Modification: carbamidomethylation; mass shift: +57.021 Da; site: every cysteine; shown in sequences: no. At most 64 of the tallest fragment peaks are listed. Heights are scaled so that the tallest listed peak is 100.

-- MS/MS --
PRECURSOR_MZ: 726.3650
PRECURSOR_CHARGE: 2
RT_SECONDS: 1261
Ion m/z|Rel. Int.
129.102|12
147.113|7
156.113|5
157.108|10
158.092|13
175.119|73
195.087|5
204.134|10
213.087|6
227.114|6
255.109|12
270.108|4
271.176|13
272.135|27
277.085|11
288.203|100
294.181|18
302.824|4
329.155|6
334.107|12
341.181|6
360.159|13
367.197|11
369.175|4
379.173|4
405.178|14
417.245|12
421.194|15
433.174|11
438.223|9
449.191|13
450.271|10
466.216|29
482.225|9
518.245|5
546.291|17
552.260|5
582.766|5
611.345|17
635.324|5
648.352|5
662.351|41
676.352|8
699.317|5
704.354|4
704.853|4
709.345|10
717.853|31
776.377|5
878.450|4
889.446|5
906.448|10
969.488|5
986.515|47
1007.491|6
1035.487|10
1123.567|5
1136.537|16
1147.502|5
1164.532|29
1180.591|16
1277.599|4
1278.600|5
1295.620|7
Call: RDGHPLTEEEIR, probability 0.99
Modified residues: none
Protein match: Thymidine phosphorylase (deoA, B4EWA3)
Protein positions: 12-23
Protein's organism: Proteus mirabilis
Measured neutral mass: 1450.715 Da
Residues the ladder does not order: P5-L6, T7-E8
Peak identities: 157.108: y1-H2O | 158.092: y1-NH3 | 175.119: y1 | 195.087: int GH | 255.109: b2-NH3 | 271.176: y2-NH3 | 272.135: b2 | 288.203: y2 | 329.155: b3 | 417.245: y3 | 438.223: a4 | 449.191: b4-NH3 | 466.216: b4 | 518.245: b9^2 | 546.291: y4 | 582.766: b10^2 | 676.352: b6 | 699.317: int PLTEEE | 717.853: precursor-NH3^2 | 776.377: y6 | 878.450: a8 | 906.448: b8 | 969.488: y8-NH3 | 986.515: y8 | 1007.491: a9 | 1035.487: b9 | 1123.567: y9 | 1136.537: a10 | 1147.502: b10-NH3 | 1164.532: b10 | 1180.591: y10 | 1277.599: b11 | 1278.600: y11-NH3 | 1295.620: y11

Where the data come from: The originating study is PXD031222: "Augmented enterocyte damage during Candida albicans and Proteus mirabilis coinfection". Organisms in this study: Candida albicans and Proteus mirabilis HI4320. Recorded for this sample: strain: HI4320; medium: KBM cell culture medium; treatment: none (unconditioned medium); time: 5 h. The proteins underwent trypsin digestion. Measured on Q Exactive HF.